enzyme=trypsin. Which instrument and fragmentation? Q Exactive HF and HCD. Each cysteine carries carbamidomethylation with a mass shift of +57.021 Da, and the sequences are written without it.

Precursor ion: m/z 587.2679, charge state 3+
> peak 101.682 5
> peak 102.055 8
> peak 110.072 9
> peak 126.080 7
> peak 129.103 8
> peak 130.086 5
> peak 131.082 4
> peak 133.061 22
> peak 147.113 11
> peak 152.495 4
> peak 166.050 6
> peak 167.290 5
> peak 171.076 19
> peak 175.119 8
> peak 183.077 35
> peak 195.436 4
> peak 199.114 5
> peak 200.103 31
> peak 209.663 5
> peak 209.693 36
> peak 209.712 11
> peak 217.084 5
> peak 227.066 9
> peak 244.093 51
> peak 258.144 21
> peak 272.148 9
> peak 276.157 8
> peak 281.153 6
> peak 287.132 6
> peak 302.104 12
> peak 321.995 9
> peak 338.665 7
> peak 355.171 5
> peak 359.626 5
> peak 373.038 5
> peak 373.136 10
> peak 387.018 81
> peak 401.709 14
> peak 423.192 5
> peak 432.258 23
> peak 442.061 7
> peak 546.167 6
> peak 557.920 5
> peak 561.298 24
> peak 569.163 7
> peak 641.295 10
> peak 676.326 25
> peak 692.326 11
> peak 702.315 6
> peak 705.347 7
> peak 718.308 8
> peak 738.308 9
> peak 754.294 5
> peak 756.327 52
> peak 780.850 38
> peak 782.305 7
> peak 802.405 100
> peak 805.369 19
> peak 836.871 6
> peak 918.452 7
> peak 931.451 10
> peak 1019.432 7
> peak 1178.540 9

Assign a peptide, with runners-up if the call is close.
AQSASHMELEN(+0.98)EKER
Certainty: high, 99%
Close rivals: none

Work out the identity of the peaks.
y1 at 175.119; y3 at 432.258; y4 at 561.298; y4^2+ at 281.153; y5 at 676.326; y5^2+ at 338.665; y6 at 805.369; y7 at 918.452; y9 at 1178.540; y13^2+ at 780.850; b2 at 200.103; b3 at 287.132; y4-H2O^2+ at 272.148; b2-NH3 at 183.077; imm(E) at 102.055; imm(H) at 110.072